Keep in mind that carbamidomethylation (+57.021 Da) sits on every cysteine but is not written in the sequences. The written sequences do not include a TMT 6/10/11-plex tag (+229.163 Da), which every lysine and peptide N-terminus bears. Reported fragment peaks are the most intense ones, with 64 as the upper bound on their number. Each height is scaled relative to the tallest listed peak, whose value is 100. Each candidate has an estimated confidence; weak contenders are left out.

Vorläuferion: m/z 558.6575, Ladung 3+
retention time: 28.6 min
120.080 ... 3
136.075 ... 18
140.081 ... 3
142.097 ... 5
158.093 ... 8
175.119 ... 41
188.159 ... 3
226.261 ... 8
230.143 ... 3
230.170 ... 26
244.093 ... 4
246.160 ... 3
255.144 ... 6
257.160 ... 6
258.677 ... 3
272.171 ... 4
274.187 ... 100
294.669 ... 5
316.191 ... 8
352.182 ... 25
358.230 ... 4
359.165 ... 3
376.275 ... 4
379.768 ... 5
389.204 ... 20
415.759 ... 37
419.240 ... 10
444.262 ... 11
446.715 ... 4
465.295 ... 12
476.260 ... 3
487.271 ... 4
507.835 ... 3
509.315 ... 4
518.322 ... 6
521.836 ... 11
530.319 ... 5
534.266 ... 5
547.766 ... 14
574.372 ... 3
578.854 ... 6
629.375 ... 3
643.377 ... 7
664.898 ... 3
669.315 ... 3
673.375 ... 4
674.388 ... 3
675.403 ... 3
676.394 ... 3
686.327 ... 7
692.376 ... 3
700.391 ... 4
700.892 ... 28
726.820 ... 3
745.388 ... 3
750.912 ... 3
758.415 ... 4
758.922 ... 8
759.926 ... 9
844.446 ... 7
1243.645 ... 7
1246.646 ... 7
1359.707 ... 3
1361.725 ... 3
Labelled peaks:
158.093  y1-NH3+
175.119  y1+
230.170  intact tag
244.093  internal NE
257.160  y2-NH3+
274.187  y2+
358.230  b1+
415.759  b3++
465.295  b4++
521.836  b5++
578.854  b6++
643.377  b7++
692.376  b8-NH3++
700.892  b8++
745.388  y6+
844.446  y7+
Likeliest peptide: QKDVLNEDVR
Match probability: 99%
Chemical formula: C66[13C]8H126N18[15N]2O23 | Error: -0.4 ppm | Protein's organism: Homo sapiens | Neutral mass: 1672.951 Da | Residues whose order the peaks leave open: K2-D3

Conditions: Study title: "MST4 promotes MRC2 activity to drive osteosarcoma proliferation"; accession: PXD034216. Material from Homo sapiens was analysed. Recorded for this sample: strain: SaOS-2; material: osteosarcoma cells; tmt mix: MST4 overexpression and empty vector control, three replicates each. The digestion used trypsin. MS instrument: Orbitrap Fusion | fragmentation: HCD.